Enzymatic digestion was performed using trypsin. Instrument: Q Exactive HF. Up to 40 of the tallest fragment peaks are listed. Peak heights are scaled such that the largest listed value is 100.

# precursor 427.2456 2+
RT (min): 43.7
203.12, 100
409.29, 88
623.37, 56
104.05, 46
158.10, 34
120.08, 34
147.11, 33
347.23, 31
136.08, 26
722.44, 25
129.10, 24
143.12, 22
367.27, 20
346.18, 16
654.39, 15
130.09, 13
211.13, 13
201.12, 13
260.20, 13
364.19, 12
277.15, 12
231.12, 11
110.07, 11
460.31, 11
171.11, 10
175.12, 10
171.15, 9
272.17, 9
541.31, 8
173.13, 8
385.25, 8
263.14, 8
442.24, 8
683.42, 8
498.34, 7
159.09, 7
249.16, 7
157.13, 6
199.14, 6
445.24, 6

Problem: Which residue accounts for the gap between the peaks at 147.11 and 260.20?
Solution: The two peaks differ by 113.09; this matches leucine or isoleucine (L/I), residue mass 113.08.

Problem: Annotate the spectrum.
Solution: y1 +K = 147.11, y2 +I = 260.20, y3 +S = 347.23, y4 +L = 460.31, y5 +Y = 623.37, y6 +V = 722.44, b2 +MV = 231.12, y1-H2O = 129.10, y1-NH3 = 130.09, a2 = 203.12, internal LS-CO = 173.13, internal LS = 201.12, internal YL-CO = 249.16, internal VY = 263.14, internal YL = 277.15, internal YLS-H2O = 346.18, internal YLS = 364.19, imm(M) = 104.05, imm(Y) = 136.08

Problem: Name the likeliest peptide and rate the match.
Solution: {"MVYLSIK": 0.99}